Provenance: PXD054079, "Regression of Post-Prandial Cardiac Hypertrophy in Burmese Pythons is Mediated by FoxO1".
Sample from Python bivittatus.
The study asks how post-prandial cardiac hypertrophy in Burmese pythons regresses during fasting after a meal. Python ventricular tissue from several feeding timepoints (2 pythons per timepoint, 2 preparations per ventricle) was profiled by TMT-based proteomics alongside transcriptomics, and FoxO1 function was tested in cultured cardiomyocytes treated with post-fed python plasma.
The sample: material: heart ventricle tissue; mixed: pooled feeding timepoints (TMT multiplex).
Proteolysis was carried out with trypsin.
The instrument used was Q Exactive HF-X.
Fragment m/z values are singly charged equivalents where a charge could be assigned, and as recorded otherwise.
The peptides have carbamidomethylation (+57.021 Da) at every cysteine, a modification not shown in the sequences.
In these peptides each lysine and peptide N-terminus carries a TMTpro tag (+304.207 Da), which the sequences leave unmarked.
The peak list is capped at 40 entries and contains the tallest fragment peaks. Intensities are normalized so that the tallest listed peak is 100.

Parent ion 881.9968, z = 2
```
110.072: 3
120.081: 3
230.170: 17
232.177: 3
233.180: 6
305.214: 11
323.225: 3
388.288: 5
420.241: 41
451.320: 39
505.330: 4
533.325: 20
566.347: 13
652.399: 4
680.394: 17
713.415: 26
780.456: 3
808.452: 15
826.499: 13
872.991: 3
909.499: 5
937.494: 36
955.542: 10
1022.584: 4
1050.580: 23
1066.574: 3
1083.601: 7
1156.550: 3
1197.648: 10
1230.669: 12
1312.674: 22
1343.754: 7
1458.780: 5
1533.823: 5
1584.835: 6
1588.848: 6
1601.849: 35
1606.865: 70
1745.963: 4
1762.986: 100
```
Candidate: DIFQEIFDK
Probability: 99%
Theoretical neutral mass: 1761.9798 Da
Error: -0.4 ppm
Share of listed intensity explained: 73%
Cleavages seen: 8 of 8
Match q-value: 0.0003
From protein: Isocitrate dehydrogenase [NADP] (IDH2, A0A9F2R1W4)
Identified fragments: 1762.986 [parent+]; 420.241 [b1+]; 451.320 [y1+]; 937.494 [b5+]; 713.415 [y3+]; 1050.580 [b6+]; 1312.674 [b8+]; 533.325 [b2+]; 680.394 [b3+]; 808.452 [b4+]; 826.499 [y4+]; 566.347 [y2+]; 1230.669 [y7+]; 305.214 [intact tag]; 955.542 [y5+]; 1197.648 [b7+]; 1343.754 [y8+]; 1083.601 [y6+]; 909.499 [a5+]; 505.330 [a2+]; 652.399 [a3+]; 1022.584 [a6+]; 780.456 [a4+]; 872.991 [parent-H2O++]; 1066.574 [y6-NH3+]; 120.081 [imm. F]